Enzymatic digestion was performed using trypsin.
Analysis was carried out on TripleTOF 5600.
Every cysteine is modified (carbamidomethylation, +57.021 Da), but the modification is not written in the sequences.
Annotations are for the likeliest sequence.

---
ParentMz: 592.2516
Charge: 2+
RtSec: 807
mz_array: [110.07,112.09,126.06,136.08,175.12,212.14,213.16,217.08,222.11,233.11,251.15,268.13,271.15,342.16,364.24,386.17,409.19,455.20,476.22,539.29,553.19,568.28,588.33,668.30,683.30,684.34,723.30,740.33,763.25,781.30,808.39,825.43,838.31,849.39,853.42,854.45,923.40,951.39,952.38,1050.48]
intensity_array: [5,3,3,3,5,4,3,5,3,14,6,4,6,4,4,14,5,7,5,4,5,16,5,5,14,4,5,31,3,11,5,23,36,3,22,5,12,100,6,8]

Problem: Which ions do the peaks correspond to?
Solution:
- y2+, 233.11
- b2+, 271.15
- b3+, 386.17
- b4+, 553.19
- b6+, 781.30
- b7+, 838.31
- b8+, 951.39
- b9+, 1050.48
- b4-H3PO4+, 455.20
- b5-H3PO4+, 568.28
- b6-H3PO4+, 683.30
- b6-H3PO4++, 342.16
- b7-H3PO4+, 740.33
- b8-H3PO4+, 853.42
- a8+, 923.40
- LV internal, 213.16
- R-NH3 immonium, 112.09

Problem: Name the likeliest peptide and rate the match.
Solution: RNDS(+79.97)IDGLVD
Match confidence: very strong

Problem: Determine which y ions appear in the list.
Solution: y2.